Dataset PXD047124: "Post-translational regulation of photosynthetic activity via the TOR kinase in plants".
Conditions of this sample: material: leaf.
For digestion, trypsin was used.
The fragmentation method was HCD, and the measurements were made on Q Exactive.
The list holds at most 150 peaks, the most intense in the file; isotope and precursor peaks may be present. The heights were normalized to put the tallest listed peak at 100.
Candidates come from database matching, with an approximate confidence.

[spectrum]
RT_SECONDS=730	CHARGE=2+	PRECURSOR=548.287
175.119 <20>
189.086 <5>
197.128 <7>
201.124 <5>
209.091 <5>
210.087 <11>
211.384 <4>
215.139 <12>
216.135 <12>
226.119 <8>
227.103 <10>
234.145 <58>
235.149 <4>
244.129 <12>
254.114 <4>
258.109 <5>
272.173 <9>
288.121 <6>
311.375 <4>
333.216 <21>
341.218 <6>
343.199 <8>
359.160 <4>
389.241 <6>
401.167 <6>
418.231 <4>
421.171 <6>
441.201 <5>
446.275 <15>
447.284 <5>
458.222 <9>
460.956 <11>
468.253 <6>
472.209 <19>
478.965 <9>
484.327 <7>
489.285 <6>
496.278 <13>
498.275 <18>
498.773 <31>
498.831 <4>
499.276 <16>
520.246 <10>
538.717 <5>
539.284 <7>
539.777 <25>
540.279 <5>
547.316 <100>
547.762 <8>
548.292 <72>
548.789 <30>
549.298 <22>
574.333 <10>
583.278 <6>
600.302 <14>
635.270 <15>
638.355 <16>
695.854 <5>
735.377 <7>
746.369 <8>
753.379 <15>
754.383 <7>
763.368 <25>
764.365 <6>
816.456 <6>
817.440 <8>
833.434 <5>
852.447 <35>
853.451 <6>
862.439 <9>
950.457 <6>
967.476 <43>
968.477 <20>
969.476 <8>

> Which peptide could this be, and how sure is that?
KDVDAAYVSK (99%)

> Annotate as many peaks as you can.
216.135 → a2
226.119 → b2-H2O
227.103 → b2-NH3
234.145 → y2
235.149 → y2 13C
244.129 → b2
258.109 → int DAA
333.216 → y3
343.199 → b3
401.167 → int DVDA
421.171 → int DAAY
441.201 → b4-NH3
458.222 → b4
496.278 → y4
539.284 → parent-H2O++
539.777 → parent-NH3++
540.279 → parent-NH3++ 13C
548.292 → parent++
548.789 → parent++ 13C
583.278 → b6-NH3
600.302 → b6
638.355 → y6
735.377 → y7-H2O
753.379 → y7
754.383 → y7 13C
763.368 → b7
764.365 → b7 13C
852.447 → y8
853.451 → y8 13C
862.439 → b8
950.457 → y9-NH3
967.476 → y9
968.477 → y9 13C
969.476 → y9 13C2

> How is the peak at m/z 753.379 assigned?
Assignment for m/z 753.379: y7, i.e. the last 7 residues (DAAYVSK), charge 1+.